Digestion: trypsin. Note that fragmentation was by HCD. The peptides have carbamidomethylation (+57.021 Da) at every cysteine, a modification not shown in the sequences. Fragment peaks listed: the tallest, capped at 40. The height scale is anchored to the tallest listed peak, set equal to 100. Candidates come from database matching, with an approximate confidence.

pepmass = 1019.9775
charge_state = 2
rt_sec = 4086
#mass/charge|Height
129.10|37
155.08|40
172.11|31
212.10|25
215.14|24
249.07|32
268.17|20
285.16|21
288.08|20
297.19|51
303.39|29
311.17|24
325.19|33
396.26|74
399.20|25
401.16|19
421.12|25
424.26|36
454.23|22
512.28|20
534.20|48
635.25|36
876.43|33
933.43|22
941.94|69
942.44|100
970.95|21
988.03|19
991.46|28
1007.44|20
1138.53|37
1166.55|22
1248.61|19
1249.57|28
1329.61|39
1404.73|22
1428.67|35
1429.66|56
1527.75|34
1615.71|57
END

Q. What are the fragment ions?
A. {"249.07": "y2 +DD", "421.12": "y4 +GD", "534.20": "y5 +L", "635.25": "y6 +T", "876.43": "y8 +KL", "991.46": "y9 +D", "1138.53": "y10 +F", "1429.66": "y12 +YQ", "1615.71": "y14 +GE", "941.94": "y17^2+ +PGL", "311.17": "b4", "424.26": "b5 +L", "1404.73": "b13", "1249.57": "y11-NH3", "933.43": "y17-NH3^2+", "129.10": "a2", "396.26": "a5", "155.08": "internal-GP", "212.10": "internal-GPG", "215.14": "internal-LT", "268.17": "internal-PGL", "288.08": "internal-GDD", "325.19": "internal-GPGL", "454.23": "internal-PGLGE", "942.44": "y17^2+ M+1"}

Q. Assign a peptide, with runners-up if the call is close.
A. VGPGLGEYQFDKLTLGDDD
Assignment confidence: 90%
Other contenders: none

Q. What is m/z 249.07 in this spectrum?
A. m/z 249.07 is due to y2, that is, the last 2 residues (DD), charge 1+.

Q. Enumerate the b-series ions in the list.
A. b4, b5 and b13.

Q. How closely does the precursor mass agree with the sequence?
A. Computed m/z 1019.9838, giving -6.2 ppm error.